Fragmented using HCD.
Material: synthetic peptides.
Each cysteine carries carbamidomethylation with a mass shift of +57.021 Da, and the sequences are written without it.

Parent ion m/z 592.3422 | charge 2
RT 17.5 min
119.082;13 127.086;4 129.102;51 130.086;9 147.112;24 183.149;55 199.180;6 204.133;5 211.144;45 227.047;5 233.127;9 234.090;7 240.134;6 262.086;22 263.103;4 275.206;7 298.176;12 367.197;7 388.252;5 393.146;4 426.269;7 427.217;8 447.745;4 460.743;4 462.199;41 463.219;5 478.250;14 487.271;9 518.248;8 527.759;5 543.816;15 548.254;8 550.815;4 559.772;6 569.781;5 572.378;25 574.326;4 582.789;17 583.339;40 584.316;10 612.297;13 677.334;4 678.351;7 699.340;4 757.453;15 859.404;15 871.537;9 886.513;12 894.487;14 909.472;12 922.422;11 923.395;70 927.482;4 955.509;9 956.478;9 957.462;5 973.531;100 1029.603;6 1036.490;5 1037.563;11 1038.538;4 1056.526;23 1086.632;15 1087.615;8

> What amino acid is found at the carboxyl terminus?
Lysine (K)

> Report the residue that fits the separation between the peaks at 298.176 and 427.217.
Measured gap 129.041 versus residue mass 129.043: a match to glutamate (E).

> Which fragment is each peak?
[(147.112, "y1"), (275.206, "y2"), (572.378, "y5"), (757.453, "y7"), (886.513, "y8"), (973.531, "y9"), (487.271, "y9^2+"), (1086.632, "y10"), (543.816, "y10^2+"), (211.144, "b2"), (298.176, "b3"), (427.217, "b4"), (612.297, "b6"), (909.472, "b9"), (1037.563, "b10"), (129.102, "y1-H2O"), (130.086, "y1-NH3"), (955.509, "y9-H2O"), (183.149, "a2"), (583.339, "prec-H2O^2+"), (426.269, "int PSLK")]

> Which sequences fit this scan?
PLSEGQPSLKK
P(correct): 0.90
Next best: none

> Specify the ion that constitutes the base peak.
For m/z 973.531, the assignment is y9: the last 9 residues (SEGQPSLKK), charge 1+.

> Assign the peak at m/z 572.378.
The signal at m/z 572.378 is annotated y5: the last 5 residues (PSLKK), charge 1+.